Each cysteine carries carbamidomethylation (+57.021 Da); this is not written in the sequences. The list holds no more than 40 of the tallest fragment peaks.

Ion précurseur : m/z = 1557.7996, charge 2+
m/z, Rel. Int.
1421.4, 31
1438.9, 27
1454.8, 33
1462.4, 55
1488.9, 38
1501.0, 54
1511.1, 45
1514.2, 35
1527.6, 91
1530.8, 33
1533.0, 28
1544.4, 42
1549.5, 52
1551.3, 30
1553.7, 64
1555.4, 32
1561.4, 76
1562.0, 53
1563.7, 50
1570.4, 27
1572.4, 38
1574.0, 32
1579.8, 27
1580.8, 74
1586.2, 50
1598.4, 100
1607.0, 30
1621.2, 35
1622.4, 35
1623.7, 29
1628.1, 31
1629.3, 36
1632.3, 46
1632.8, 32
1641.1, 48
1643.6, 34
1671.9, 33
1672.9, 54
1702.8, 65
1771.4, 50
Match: SLLDQGLTPVISPIAISEESEFLNVDGDR (confidence 60%)
Observed mass: 3113.585 Da
Explained peaks: none made

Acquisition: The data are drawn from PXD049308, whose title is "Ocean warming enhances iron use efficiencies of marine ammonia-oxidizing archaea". The sample originates from Nitrosopumilus maritimus SCM1. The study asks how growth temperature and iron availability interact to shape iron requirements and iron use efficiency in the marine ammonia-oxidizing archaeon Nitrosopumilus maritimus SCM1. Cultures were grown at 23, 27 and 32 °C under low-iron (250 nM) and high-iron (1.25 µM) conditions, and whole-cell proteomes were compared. Recorded for this sample: strain: SCM1; material: whole cells; medium: trace metal clean medium with 1 mM ammonia. enzyme=trypsin. Data were collected on Orbitrap Fusion. Expect fragment mass errors of up to 0.5 m/z.